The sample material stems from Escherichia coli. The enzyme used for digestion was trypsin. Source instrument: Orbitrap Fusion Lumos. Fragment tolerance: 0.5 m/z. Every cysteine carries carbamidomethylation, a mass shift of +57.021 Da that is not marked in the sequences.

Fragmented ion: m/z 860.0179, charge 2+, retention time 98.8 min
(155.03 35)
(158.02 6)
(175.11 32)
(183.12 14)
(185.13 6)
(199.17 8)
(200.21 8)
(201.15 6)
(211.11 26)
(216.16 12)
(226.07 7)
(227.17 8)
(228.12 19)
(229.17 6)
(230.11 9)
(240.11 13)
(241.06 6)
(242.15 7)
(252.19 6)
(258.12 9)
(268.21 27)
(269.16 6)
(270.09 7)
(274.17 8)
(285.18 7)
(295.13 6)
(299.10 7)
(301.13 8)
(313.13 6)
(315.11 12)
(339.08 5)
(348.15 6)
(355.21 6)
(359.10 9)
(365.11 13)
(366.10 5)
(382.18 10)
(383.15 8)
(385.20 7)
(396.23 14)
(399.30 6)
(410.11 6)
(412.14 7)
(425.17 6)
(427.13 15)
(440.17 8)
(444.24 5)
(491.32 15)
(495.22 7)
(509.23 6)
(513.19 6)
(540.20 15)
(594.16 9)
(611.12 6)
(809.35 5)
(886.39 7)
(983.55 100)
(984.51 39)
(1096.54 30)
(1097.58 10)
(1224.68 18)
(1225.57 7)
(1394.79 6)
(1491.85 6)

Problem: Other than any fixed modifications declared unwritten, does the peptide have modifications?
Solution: No, none to report.

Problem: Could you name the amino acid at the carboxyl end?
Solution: The residue is arginine (R).

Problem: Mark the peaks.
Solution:
y1-NH3	158.02
y1	175.11
a2	200.21
b2-NH3	211.11
b2	228.12
y2	274.17
y3-H2O	355.21
b4-NH3	365.11
b4	382.18
y4	444.24
b5	495.22
y8	886.39
y9	983.55
y9 M+1	984.51
y10	1096.54
y10 M+1	1097.58
y11	1224.68
y11 M+1	1225.57
y13	1394.79
y14	1491.85

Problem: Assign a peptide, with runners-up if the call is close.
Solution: LNPGLKLPSQNIAVVR 99%

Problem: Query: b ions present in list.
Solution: b2, b4 and b5.